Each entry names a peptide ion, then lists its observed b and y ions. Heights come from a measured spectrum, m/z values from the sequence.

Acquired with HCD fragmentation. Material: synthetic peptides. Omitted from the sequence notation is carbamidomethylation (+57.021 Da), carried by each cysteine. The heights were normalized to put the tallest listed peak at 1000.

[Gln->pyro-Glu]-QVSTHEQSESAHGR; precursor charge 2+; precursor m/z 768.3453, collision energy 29
175.119 = 140 (y1+)
232.140 = 460 (y2+)
298.140 = 40 (b3+)
369.199 = 320 (y3+)
440.236 = 180 (y4+)
527.268 = 470 (y5+)
536.246 = 600 (b5+)
569.255 = 970 (y10++)
619.779 = 350 (y11++)
652.779 = 20 (b12++)
656.311 = 220 (y6+)
663.295 = 360 (y12++)
665.289 = 670 (b6+)
743.343 = 680 (y7+)
793.348 = 420 (b7+)
871.402 = 760 (y8+)
880.380 = 90 (b8+)
1000.444 = 1000 (y9+)
1009.422 = 180 (b9+)
1096.454 = 60 (b10+)
1137.503 = 190 (y10+)
1167.491 = 120 (b11+)
1304.550 = 140 (b12+)
1361.572 = 40 (b13+)

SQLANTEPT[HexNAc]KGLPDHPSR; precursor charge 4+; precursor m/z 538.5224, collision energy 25
216.098 = 1000 (b2+)
248.635 = 30 (y4++)
329.182 = 220 (b3+)
354.675 = 120 (y6++)
359.204 = 70 (y3+)
400.219 = 60 (b4+)
496.263 = 150 (y4+)
584.623 = 100 (y14+++)
608.302 = 200 (y15+++)
615.310 = 150 (b6+)
645.997 = 260 (y16+++)
704.365 = 80 (y11++)
708.342 = 200 (y6+)
768.886 = 20 (y12++)
819.410 = 20 (y13++)
876.432 = 10 (y14++)
878.448 = 30 (y8+)

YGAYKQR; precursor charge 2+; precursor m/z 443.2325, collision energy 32
175.119 = 510 (y1+)
221.092 = 490 (b2+)
292.129 = 130 (b3+)
297.672 = 210 (y4++)
303.178 = 220 (y2+)
333.190 = 160 (y5++)
361.701 = 690 (y6++)
431.272 = 520 (y3+)
594.336 = 590 (y4+)
665.373 = 330 (y5+)
722.394 = 1000 (y6+)

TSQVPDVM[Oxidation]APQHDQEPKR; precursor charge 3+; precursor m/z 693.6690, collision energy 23
189.087 = 20 (b2+)
317.146 = 110 (b3+)
416.214 = 130 (b4+)
676.822 = 20 (y11++)
726.357 = 40 (y12++)
783.870 = 20 (y13++)
832.396 = 1000 (y14++)
881.931 = 120 (y15++)
945.960 = 30 (y16++)